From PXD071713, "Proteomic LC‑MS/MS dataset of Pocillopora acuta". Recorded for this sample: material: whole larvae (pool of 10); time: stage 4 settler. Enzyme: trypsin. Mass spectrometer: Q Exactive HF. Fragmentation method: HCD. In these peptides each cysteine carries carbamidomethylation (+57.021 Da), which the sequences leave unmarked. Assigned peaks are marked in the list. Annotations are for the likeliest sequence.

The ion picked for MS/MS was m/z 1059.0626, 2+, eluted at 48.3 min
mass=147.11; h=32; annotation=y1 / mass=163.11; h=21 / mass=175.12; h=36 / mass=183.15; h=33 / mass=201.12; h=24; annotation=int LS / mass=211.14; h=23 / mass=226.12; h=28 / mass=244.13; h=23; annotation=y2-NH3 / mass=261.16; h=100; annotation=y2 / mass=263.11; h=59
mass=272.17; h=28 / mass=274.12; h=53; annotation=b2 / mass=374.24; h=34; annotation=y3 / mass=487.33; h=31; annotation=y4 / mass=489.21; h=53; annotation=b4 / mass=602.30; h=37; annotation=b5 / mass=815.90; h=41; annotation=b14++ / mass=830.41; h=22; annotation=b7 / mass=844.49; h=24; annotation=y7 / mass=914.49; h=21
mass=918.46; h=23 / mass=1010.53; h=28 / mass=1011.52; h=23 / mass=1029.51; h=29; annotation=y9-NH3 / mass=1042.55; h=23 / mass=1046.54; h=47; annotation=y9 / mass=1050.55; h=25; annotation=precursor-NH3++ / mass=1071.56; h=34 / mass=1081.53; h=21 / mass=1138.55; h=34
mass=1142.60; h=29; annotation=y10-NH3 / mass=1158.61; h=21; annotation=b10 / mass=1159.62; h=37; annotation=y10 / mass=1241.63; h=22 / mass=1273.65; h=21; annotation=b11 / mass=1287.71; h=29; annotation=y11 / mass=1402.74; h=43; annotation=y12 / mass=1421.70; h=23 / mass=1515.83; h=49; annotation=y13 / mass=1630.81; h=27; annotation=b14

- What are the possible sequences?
  LCSQILDKLSDLEDLINK [0.99]

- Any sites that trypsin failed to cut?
  The number of missed sites is 1: after K8.

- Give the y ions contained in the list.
  y1, y2, y3, y4, y7, y9, y10, y11, y12 and y13.

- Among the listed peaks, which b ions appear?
  b2, b4, b5, b7, b10, b11 and b14.